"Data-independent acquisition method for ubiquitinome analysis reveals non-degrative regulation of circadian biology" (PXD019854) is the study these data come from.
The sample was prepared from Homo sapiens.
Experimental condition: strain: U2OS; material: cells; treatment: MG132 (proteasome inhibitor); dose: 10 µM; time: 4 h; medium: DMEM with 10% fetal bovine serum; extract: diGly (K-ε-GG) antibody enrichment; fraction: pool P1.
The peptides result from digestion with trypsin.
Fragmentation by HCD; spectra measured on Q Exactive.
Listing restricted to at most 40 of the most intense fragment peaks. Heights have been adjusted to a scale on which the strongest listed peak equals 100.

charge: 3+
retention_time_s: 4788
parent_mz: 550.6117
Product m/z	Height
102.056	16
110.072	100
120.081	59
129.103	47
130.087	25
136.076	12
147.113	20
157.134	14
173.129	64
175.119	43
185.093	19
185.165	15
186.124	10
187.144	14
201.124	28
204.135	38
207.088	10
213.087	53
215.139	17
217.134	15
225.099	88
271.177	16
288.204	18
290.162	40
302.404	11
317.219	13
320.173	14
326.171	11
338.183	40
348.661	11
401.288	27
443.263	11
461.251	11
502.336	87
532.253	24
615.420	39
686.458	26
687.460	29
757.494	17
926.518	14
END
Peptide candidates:
  PDINM(ox)HPFFFALGK	0.85
Molecular formula: C79H112N18O19S
Theoretical neutral mass: 1648.8072 Da
Error: +3.7 ppm
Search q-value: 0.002
Protein's organism: Homo sapiens
Neutral mass: 1648.813 Da
Order taken from the database: P1-D2, N4-H6, P7-A11
Peak annotations:
imm. H: 110.072
imm. F: 120.081
y1-H2O: 129.103
y1-NH3: 130.087
y1: 147.113
a2: 185.093
y2-H2O: 186.124
y2: 204.135
b2: 213.087
y3: 317.219
b3: 326.171
y8: 926.518